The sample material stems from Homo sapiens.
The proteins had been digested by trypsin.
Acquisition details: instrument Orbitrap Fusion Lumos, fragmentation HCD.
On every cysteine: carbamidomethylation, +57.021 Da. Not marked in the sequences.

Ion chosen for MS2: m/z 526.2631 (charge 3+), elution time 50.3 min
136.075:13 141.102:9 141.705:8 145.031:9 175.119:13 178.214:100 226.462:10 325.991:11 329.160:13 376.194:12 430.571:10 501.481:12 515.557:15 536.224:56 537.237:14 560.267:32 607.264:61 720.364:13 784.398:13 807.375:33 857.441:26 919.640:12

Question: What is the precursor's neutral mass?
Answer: The neutral mass is 1575.767 Da, from (m/z − 1.00728) × 3.

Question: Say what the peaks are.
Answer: 175.119 y1 | 376.194 y4 | 536.224 y5 | 607.264 y6 | 807.375 y8 | 560.267 b4 | 329.160 b5^2 | 857.441 b7

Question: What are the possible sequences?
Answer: TK[GG]DTPLSLACSGGR [99%]

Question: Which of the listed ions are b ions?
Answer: b4, b5 and b7.

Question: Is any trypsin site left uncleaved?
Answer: It has none.

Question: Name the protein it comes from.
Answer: Ankyrin repeat and KH domain-containing protein 1 (ANKHD1, Q8IWZ3), residues 1121 to 1134; it is shared, with other genes numbering 1.

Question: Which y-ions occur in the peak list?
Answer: y1, y4, y5, y6 and y8.